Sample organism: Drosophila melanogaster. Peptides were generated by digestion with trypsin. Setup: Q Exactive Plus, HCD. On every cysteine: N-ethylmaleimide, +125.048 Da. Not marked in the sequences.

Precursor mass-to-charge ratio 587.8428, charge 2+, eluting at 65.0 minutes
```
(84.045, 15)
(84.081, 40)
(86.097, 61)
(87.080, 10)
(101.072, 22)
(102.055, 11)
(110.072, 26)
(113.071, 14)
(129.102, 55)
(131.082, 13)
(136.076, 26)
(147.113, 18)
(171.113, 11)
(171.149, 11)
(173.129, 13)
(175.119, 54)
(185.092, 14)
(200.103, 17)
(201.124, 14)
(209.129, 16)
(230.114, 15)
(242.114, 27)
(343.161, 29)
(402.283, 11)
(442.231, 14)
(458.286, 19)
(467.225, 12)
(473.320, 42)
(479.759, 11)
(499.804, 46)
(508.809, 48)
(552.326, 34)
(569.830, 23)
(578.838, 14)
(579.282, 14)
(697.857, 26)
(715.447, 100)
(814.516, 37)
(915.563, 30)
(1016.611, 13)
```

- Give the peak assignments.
    175.119 y1
  402.283 y3
  473.320 y4
  715.447 y6
  814.516 y7
  915.563 y8
  458.286 y8++
  1016.611 y9
  508.809 y9++
  552.326 y10++
  499.804 y9-H2O++
  242.114 b3-H2O
  343.161 b4-H2O
  442.231 b5-H2O
  131.082 a2
  578.838 prec-H2O++
  171.113 int. AV
  173.129 int. TV-CO
  201.124 int. TV
  84.045 immonium E-H2O
  84.081 immonium K-NH3
  86.097 immonium L/I
  102.055 immonium E

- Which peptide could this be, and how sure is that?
  ASTTVELAVKR - 0.99